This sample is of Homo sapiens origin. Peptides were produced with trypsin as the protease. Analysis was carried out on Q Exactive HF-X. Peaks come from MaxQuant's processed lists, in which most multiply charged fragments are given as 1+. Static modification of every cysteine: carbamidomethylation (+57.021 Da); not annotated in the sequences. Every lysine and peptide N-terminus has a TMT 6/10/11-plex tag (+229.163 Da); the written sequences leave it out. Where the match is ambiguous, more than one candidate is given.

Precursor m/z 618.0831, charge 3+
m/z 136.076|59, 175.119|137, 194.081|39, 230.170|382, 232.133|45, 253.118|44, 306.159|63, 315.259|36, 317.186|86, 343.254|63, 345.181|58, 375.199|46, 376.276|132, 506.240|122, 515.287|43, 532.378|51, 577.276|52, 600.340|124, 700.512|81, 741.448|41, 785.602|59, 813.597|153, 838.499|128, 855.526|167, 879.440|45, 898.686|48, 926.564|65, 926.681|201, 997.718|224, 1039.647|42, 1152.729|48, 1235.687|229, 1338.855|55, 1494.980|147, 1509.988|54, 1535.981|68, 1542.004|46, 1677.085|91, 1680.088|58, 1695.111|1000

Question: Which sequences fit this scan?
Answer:
1) IKIIAPPERK | 0.99

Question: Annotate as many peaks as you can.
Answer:
| m/z | ion |
|---|---|
| 230.170 | cleaved tag |
| 997.718 | b5 |
| 926.681 | b4 |
| 855.526 | y5 |
| 813.597 | b3 |
| 376.276 | y1 |
| 838.499 | y5-NH3 |
| 700.512 | b2 |
| 926.564 | y6 |
| 343.254 | b1 |
| 785.602 | a3 |
| 1509.988 | y9 |
| 532.378 | y2 |
| 1152.729 | y8 |
| 898.686 | a4 |
| 1039.647 | y7 |
| 741.448 | y4-NH3 |
| 315.259 | a1 |

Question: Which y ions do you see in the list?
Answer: y1, y2, y5, y6, y7, y8 and y9.

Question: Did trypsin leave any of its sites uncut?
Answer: 2, on the C-terminal side of K2 and R9.